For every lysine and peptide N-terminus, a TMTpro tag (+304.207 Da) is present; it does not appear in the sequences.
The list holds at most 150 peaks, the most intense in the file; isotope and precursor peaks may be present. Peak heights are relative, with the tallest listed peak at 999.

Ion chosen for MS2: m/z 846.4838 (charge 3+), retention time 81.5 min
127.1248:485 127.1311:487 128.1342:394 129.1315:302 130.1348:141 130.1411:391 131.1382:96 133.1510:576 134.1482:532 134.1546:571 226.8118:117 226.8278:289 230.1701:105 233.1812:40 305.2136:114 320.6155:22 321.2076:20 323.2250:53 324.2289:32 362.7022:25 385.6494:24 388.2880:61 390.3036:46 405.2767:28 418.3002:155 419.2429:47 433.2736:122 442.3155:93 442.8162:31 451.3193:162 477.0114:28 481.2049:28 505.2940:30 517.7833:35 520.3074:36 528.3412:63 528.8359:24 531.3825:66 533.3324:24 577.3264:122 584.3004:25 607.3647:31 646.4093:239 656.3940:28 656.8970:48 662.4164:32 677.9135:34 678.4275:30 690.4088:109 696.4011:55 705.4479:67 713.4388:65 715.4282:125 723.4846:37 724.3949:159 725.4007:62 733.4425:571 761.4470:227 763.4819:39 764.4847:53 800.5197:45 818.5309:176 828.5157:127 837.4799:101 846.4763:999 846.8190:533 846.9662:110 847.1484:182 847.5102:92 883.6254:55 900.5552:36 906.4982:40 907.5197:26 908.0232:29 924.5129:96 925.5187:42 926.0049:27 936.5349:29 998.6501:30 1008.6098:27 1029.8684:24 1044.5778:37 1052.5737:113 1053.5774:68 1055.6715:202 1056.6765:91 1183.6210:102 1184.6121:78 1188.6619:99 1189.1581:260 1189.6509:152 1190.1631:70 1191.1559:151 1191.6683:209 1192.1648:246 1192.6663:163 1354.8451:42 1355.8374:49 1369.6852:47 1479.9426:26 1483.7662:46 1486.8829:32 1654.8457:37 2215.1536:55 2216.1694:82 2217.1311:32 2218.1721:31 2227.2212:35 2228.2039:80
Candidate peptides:
1) QSGFLSQMWIGDKK, almost certain
PTMs: only the fixed ones; Chemical formula: C97[13C]21H188N22[15N]6O30S; Share of listed intensity explained: 46%; Backbone bonds with an ion: 13 of 13; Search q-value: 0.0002
Annotation: 127.1248: reporter ion, 127.1311: reporter ion, 128.1342: reporter ion, 129.1315: reporter ion, 130.1348: reporter ion, 130.1411: reporter ion, 131.1382: reporter ion, 133.1510: reporter ion, 134.1482: reporter ion, 134.1546: reporter ion, 305.2136: intact tag, 405.2767: a1, 433.2736: b1, 442.3155: y2^2+, 442.8162: y2^2+ 13C, 451.3193: y1, 520.3074: b2, 528.3412: y4^2+, 577.3264: b3, 677.9135: y6^2+, 696.4011: a4, 724.3949: b4, 725.4007: b4 13C, 837.4799: b5, 883.6254: y2, 906.4982: b6-H2O, 907.5197: y10^2+, 908.0232: y10^2+ 13C, 924.5129: b6, 925.5187: b6 13C, 998.6501: y3, 1044.5778: y13-NH3^2+, 1052.5737: b7, 1053.5774: b7 13C, 1055.6715: y4, 1056.6765: y4 13C, 1183.6210: b8, 1354.8451: y6, 1355.8374: y6 13C, 1369.6852: b9, 1654.8457: b12

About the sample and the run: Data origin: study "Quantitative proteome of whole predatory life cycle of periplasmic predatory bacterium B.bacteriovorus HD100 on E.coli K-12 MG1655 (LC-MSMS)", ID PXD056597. Source species: Bdellovibrio bacteriovorus HD100. Proteolytic enzyme: trypsin. The mass spectrometer used for acquisition was Orbitrap Fusion Lumos.